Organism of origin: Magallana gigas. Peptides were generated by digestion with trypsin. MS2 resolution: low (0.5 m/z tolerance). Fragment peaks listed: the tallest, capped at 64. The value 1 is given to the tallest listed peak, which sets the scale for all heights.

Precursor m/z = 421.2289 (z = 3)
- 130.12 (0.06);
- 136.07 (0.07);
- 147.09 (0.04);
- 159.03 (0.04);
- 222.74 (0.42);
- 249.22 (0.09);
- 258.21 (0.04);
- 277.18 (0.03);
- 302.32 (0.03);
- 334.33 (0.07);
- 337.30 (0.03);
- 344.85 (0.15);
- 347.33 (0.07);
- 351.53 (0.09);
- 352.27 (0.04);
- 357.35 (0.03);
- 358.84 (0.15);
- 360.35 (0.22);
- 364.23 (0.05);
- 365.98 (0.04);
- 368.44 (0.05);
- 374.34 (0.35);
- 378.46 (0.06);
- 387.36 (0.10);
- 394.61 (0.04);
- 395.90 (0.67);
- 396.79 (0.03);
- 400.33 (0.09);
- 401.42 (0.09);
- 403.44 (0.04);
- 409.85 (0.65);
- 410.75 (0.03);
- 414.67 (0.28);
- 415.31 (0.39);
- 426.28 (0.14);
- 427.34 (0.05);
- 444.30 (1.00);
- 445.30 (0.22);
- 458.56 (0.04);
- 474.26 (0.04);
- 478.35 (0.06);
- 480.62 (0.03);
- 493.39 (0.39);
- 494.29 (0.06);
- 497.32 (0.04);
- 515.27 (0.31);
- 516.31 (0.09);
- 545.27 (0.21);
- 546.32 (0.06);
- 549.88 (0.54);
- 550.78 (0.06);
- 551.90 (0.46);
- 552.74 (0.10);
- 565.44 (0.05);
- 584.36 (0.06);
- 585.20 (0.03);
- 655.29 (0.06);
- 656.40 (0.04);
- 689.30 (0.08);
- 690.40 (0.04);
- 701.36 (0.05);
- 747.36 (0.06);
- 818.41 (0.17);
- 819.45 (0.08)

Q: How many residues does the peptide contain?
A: Residue count: 10.

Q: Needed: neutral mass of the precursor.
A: (m/z − 1.00728) × 3 = 1260.665 Da.

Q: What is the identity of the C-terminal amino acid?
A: K, lysine.

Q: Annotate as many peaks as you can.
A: y4 444.30 | b6²⁺ 409.85 | y9²⁺ 549.88 | y4²⁺ 222.74 | y8²⁺ 493.39 | precursor-H2O³⁺ 415.31 | b5²⁺ 374.34 | y5 515.27 | y4 13C 445.30 | b6 818.41 | y4-H2O 426.28 | y5 13C 516.31 | a2 or y5-H2O²⁺ 249.22 | y6²⁺ 351.53 | b6 13C 819.45 | y3 347.33 | b5 747.36 | y6 701.36 | y5²⁺ 258.21 | immonium W 159.03 | y1 147.09 | b2 277.18

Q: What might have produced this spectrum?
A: {"YIHFWAPTVK": 0.99}

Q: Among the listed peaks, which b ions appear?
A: b2, b5 and b6.

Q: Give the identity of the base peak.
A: m/z: 444.30 | Ion: y4 | Description: the last 4 residues (PTVK), charge 1+